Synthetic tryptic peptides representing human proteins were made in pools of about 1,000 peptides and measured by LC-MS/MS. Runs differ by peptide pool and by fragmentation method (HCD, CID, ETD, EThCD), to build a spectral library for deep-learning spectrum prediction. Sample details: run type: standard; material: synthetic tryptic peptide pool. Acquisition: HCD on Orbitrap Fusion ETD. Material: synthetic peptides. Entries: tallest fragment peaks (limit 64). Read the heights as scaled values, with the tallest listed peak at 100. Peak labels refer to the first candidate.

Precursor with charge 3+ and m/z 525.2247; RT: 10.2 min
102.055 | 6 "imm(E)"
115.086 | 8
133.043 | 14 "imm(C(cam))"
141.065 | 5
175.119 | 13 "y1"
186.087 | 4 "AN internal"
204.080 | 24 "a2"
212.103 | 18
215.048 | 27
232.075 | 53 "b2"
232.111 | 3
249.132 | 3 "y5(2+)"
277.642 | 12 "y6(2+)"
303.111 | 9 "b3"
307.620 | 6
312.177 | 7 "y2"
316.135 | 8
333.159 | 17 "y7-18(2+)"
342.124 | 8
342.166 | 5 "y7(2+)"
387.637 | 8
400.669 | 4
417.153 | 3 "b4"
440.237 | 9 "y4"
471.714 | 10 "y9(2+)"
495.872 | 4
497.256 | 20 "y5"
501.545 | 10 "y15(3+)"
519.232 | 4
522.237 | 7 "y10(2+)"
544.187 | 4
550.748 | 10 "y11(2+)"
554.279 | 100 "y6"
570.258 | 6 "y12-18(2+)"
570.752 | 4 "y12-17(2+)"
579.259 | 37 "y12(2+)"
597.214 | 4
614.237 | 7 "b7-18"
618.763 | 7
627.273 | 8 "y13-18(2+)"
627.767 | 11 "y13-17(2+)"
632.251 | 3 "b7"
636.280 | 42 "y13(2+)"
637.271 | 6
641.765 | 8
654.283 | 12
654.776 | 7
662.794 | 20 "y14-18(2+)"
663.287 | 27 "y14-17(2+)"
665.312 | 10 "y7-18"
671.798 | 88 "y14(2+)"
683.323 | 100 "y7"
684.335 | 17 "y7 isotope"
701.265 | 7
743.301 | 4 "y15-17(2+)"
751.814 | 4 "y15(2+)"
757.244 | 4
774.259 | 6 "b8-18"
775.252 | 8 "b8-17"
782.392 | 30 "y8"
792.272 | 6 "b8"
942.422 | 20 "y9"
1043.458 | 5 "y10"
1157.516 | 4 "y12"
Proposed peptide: AC[Carbamidomethyl]ANGGTC[Carbamidomethyl]VEGGGAHR
Confidence: 0.99
Other contenders: nothing close
PTMs: carbamidomethylation on C2 and carbamidomethylation on C8
Mass error: +0.1 ppm
Bonds covered: 14 of 15